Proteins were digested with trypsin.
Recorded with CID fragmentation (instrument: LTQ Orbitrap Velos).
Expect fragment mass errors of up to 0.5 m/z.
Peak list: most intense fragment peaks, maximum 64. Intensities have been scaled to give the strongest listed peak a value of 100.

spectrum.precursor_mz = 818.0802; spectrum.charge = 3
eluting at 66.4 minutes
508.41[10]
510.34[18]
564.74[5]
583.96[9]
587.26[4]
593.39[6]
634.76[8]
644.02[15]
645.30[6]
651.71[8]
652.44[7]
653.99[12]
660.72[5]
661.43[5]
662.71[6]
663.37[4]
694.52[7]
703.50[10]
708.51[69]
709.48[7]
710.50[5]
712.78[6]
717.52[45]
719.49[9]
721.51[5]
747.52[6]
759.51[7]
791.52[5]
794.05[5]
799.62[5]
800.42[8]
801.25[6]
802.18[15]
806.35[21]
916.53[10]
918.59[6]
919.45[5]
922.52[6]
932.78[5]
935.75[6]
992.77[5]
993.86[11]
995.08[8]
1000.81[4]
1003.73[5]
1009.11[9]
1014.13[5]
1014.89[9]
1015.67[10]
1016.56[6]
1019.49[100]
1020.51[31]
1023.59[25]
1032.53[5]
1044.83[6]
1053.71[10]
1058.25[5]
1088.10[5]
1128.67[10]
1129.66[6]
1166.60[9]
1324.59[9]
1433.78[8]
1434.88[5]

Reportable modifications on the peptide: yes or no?
None to report.

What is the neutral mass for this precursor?
M = (m/z − 1.00728) × 3 = 2451.219 Da.

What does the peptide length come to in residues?
It has 22 residues.

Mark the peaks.
y6 at 645.30, y7 +N at 759.51, y8 +Y at 922.52, y9 +P at 1019.49, y9^2 at 510.34, y10 +F at 1166.60, y10^2 at 583.96, y12 +GT at 1324.59, y13^2 +I at 719.49, y18^2 at 1014.89, b8 at 916.53, b9^2 +V at 508.41, b10 +I at 1128.67, b11^2 +G at 593.39, b12^2 +T at 644.02, b13 +F at 1433.78, b13^2 at 717.52, b19^2 at 1053.71, y12-H2O^2 at 653.99, b13-H2O^2 at 708.51, y11^2 or b12-H2O^2 at 634.76, y9 13C at 1020.51, b10 13C at 1129.66, b13 13C at 1434.88

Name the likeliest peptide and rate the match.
{"IRPGDYVDVIGTFPYNAQVDGR": "99%"}

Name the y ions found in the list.
y6, y7, y8, y9, y10, y12, y13 and y18.

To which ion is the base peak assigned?
At m/z 1019.49: y9, corresponding to the last 9 residues (PYNAQVDGR), charge 1+.

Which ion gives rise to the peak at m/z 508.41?
For m/z 508.41, the assignment is b9^2: the first 9 residues (IRPGDYVDV), charge 2+.